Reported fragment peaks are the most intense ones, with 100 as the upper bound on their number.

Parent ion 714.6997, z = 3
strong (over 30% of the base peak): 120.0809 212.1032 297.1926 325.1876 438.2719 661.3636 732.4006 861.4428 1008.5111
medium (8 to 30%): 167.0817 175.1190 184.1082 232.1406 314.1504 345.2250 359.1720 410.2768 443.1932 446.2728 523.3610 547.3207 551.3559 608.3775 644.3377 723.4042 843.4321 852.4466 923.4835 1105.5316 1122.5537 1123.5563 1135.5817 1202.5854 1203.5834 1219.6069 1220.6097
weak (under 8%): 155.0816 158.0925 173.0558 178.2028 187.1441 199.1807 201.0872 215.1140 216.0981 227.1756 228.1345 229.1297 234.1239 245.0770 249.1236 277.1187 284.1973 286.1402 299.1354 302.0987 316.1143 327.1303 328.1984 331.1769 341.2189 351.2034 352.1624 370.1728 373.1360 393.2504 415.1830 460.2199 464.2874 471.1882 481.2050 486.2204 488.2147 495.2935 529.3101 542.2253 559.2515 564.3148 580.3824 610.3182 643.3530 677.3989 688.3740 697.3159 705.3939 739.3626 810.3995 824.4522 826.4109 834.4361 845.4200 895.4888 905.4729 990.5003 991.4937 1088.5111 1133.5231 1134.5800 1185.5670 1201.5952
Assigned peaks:
175.1190 → y1
232.1406 → y2
345.2250 → y3
446.2728 → y4
547.3207 → y5
661.3636 → y6
732.4006 → y7
861.4428 → y8
1008.5111 → y9
1122.5537 → y10
1219.6069 → y11
155.0816 → b2
212.1032 → b3
325.1876 → b4
438.2719 → b5
551.3559 → b6
608.3775 → b7
723.4042 → b8
852.4466 → b9
923.4835 → b10
1134.5800 → b12
158.0925 → y1-NH3
215.1140 → y2-NH3
328.1984 → y3-NH3
529.3101 → y5-H2O
643.3530 → y6-H2O
644.3377 → y6-NH3
843.4321 → y8-H2O
990.5003 → y9-H2O
991.4937 → y9-NH3
1105.5316 → y10-NH3
1201.5952 → y11-H2O
1202.5854 → y11-NH3
705.3939 → b8-H2O
834.4361 → b9-H2O
905.4729 → b10-H2O
184.1082 → a3
297.1926 → a4
410.2768 → a5
523.3610 → a6
580.3824 → a7
824.4522 → a9
895.4888 → a10
173.0558 → GD internal
199.1807 → LL-CO internal
201.0872 → EA internal
216.0981 → NT internal
227.1756 → LL internal
228.1345 → GGL internal
245.0770 → DE internal
249.1236 → FE-CO internal
277.1187 → FE internal
284.1973 → GLL internal
286.1402 → LGD internal
302.0987 → GDE internal
316.1143 → DEA internal
341.2189 → GGLL internal
359.1720 → PNF internal
373.1360 → GDEA internal
415.1830 → LGDE internal
488.2147 → PNFE internal
559.2515 → PNFEA internal
120.0809 → imm F
1123.5563 → y10 iso1
1203.5834 → y11-NH3 iso1
1220.6097 → y11 iso1
What it could be:
- PGGLLLGDEAPNFEANTTIGR - 99%
Modified residues: none | Chemical formula: C93H148N26O32 | Calculated monoisotopic mass: 2141.0753 Da | Backbone bonds with an ion: 19 of 20 | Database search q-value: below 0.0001 | Protein's organism: Mus musculus | Neutral mass: 2141.077 Da

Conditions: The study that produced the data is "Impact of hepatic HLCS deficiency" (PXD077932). Origin (species): Mus musculus. Conditions of this sample: run type: fraction series; material: liver; genotype: Hlcs floxed; time: 24 h fasted; tmt mix: eGFP-injected control and iCre-injected Hlcs liver knockout; fraction: 20. Proteins were digested with trypsin. Acquisition details: instrument Orbitrap Fusion Lumos, fragmentation HCD.